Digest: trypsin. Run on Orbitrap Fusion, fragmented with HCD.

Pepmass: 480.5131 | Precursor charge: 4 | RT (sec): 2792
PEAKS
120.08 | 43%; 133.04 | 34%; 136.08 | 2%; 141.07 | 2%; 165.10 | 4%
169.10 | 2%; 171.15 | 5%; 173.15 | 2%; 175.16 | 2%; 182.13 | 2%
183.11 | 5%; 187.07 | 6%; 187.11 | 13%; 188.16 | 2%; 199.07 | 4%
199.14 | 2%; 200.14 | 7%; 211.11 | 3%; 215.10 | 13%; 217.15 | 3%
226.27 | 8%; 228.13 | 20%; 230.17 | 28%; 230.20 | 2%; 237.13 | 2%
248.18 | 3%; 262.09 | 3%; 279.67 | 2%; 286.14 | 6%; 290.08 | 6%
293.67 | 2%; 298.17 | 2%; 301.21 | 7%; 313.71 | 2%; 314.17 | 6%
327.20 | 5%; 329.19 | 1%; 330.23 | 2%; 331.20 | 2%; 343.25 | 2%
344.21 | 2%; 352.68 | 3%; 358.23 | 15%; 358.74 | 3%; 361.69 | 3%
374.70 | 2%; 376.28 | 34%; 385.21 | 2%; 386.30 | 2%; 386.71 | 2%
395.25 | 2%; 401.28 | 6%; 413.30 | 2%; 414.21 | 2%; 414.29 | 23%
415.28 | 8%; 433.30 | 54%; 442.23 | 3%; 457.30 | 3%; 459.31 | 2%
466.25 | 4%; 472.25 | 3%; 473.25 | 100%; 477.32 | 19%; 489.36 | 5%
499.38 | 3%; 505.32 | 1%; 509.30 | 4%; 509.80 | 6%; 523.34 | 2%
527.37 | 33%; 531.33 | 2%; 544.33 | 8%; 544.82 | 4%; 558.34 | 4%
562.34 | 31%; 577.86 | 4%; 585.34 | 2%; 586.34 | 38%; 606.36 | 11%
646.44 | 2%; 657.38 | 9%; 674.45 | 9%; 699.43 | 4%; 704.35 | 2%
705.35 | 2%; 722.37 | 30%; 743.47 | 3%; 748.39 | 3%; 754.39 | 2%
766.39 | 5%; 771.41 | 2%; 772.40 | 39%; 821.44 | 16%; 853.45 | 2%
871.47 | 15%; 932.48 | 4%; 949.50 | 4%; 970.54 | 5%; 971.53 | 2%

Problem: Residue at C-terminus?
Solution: K = lysine.

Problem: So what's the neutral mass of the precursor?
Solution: Taking the proton mass 1.00728 off the m/z and then multiplying by 4 gives 1918.023 Da.

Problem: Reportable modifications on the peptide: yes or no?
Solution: Yes; a TMT 6/10/11-plex tag on the N-terminus, carbamidomethylation on C10 and a TMT 6/10/11-plex tag on K13.

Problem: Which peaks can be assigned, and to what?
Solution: y1 at 376.28, y2 at 433.30, y2^2 at 217.15, y3 at 562.34, y4 at 722.37, y4^2 at 361.69, y5 at 821.44, y6 at 949.50, b1 at 358.23, b2 at 473.25, b3 at 586.34, b4 at 657.38, b5 at 772.40, b6 at 871.47, b7 at 970.54, y2-18 at 415.28, y3-18 at 544.33, y4-18 at 704.35, y4-18^2 at 352.68, y6-17 at 932.48, y6-18^2 at 466.25, b5-18 at 754.39, a1 at 330.23, a3 at 558.34, int. VV-28 at 171.15, int. AD at 187.07, int. DV-28 at 187.11, int. VV at 199.14, int. VQ-28 at 200.14, int. DV at 215.10, int. VQ at 228.13, int. C(+57.02)E-28 at 262.09, int. ADV at 286.14, int. C(+57.02)E at 290.08, int. DVV at 314.17, int. VVQ at 327.20, int. ADVV at 385.21, int. DVVQ at 442.23, imm C(cam) at 133.04, whole tag at 230.17

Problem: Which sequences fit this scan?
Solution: (+229.16)-QDLADVVQVC(+57.02)EGK(+229.16) 99%

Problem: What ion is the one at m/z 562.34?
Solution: The signal at m/z 562.34 is annotated y3: the last 3 residues (EGK), charge 1+.

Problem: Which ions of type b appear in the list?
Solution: b1, b2, b3, b4, b5, b6 and b7.

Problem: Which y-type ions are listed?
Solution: y1, y2, y3, y4, y5 and y6.

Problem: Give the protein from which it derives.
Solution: Cytoplasmic dynein 1 heavy chain 1 (DYNC1H1, Q14204), residues 4429 to 4441.